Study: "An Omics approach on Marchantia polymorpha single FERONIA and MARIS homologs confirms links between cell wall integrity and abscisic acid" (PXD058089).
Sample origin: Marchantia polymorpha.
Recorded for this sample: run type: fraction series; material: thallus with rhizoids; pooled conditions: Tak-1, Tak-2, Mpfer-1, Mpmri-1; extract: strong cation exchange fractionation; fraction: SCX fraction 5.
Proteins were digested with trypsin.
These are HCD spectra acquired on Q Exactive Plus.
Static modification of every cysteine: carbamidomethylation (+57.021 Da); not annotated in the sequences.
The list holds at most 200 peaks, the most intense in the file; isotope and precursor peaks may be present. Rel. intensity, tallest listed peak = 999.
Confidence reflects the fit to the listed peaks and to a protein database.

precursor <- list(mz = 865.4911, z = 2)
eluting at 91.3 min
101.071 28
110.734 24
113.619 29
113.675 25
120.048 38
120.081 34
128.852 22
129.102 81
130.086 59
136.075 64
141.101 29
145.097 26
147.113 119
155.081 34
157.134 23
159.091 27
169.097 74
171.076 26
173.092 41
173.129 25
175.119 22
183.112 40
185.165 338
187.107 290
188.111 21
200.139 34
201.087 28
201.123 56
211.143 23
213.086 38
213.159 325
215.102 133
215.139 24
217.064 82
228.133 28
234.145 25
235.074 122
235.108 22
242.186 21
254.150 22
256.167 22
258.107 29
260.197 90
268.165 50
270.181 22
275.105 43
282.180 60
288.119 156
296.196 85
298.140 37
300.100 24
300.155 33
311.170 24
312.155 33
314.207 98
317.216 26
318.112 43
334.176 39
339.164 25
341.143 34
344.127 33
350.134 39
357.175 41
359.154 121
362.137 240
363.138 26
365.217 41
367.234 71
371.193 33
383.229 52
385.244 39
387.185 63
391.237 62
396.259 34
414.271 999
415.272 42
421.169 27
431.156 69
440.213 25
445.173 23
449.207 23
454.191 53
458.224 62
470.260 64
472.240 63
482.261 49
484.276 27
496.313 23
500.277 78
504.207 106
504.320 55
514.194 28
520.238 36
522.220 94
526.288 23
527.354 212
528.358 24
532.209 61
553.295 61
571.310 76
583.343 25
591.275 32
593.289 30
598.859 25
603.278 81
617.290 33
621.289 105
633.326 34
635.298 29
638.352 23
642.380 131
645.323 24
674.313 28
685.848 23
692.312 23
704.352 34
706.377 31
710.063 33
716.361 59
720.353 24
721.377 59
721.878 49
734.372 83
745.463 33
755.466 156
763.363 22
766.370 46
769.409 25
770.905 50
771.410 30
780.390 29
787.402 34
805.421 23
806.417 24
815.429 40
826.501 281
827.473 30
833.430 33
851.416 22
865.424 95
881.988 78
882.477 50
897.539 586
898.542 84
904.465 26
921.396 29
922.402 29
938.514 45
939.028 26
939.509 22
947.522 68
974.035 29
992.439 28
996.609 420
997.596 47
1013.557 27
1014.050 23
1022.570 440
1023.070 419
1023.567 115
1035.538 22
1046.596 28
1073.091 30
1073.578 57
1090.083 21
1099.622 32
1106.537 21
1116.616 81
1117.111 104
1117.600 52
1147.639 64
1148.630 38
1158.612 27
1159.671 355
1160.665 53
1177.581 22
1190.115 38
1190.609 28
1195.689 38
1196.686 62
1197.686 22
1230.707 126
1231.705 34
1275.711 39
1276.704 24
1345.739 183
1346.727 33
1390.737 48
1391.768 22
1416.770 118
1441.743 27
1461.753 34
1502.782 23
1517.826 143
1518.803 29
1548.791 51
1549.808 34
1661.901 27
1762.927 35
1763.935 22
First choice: IVTADAYVAALDIPGIK (prob. 99%)
Elemental formula: C80H132N18O24 | Precursor error: +0.8 ppm | Backbone bonds with an ion: 15 of 16 | Measured neutral mass: 1728.968 Da | Order not shown by the fragments: I1-V2
Marked peaks:
y1	147.113
y2	260.197
y3	317.216
y4	414.271
y5	527.354
y6	642.380
y7	755.466
y8	826.501
y9	897.539
y10	996.609
y11	1159.671
y12	1230.707
y13	1345.739
y14	1416.770
y15	1517.826
b2	213.159
b3	314.207
b4	385.244
b6	571.310
b7	734.372
y1-H2O	129.102
y1-NH3	130.086
y2-H2O	242.186
y4-H2O	396.259
b3-H2O	296.196
b4-H2O	367.234
b5-H2O	482.261
b6-H2O	553.295
b7-H2O	716.361
b8-H2O	815.429
a2	185.165
a7	706.377
int(TA-CO)	145.097
int(PG)	155.081
int(TA)	173.092
int(VT-CO)	173.129
int(VT-H2O)	183.112
int(VT)	201.123
int(IP)	211.143
int(AY)	235.108
int(AAL)	256.167
int(ADA)	258.107
int(IPG)	268.165
int(TAD)	288.119
int(ALD)	300.155
int(AYV)	334.176
int(DAY)	350.134
int(TADA)	359.154
int(AALD)	371.193
int(VTAD)	387.185
int(ADAY)	421.169
Imm-Y	136.075
y4 13C	415.272
y5 13C	528.358
y9 13C	898.542
y11 13C	1160.665
y12 13C	1231.705